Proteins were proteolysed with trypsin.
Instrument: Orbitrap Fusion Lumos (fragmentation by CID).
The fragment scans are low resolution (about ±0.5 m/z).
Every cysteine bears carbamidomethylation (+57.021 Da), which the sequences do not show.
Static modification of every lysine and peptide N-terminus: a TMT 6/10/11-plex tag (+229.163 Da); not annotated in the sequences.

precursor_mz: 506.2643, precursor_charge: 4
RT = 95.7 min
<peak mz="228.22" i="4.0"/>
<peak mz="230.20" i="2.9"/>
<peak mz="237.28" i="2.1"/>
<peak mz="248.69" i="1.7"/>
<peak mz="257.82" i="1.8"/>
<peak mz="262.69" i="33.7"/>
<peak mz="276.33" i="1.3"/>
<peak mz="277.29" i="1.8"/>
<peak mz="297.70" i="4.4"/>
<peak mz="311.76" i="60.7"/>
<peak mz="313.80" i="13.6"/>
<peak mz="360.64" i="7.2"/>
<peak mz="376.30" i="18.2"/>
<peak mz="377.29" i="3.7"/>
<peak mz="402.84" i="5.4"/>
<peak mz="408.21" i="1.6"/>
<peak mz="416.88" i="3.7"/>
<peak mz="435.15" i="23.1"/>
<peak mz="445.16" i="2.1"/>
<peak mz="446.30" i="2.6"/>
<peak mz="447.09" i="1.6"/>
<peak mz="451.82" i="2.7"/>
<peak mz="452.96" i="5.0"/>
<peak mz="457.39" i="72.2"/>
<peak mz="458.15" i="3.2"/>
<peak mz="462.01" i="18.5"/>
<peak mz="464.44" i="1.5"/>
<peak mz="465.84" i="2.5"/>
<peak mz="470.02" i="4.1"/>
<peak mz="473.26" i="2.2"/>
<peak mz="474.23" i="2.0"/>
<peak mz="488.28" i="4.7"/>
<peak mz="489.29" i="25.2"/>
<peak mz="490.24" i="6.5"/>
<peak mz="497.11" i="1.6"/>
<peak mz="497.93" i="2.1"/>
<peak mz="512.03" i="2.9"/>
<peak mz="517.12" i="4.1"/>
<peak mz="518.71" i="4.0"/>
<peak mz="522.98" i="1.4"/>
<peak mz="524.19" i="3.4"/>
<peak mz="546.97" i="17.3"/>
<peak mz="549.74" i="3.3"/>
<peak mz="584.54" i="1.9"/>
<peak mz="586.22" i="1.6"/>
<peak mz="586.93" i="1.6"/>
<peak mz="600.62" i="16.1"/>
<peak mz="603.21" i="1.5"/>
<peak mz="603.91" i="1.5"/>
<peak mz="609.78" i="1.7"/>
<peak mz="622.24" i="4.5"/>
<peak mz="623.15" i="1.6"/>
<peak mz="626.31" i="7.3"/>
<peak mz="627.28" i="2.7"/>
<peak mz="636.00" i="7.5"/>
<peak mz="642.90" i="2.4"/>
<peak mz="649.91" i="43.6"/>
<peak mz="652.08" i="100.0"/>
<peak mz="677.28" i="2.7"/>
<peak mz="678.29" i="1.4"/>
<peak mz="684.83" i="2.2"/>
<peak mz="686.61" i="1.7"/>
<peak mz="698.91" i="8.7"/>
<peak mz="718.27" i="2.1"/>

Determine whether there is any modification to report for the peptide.
Modified: yes (phosphorylation on S1 and phosphorylation on S3).

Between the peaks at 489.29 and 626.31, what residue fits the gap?
Spacing 137.02 -> histidine (H), residue mass 137.06.

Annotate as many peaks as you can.
y1: 376.30
y2: 489.29
y3: 626.31
y3^2: 313.80
y7^2: 546.97
y9^2: 652.08
y9^3: 435.15
b9^2: 698.91
b2-98^2: 228.22
b3-98: 622.24
b3-98^2: 311.76
b5-98^2: 416.88
b8-98^2: 600.62
b10-98^2: 718.27
y1 iso1: 377.29
y2 iso1: 490.24
b3-98 iso1: 623.15
y3 iso1: 627.28

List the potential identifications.
S(ph)RS(ph)PLGFYVHLK
Confidence: probable

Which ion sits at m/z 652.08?
m/z 652.08 represents y9^2, namely the last 9 residues (PLGFYVHLK), charge 2+.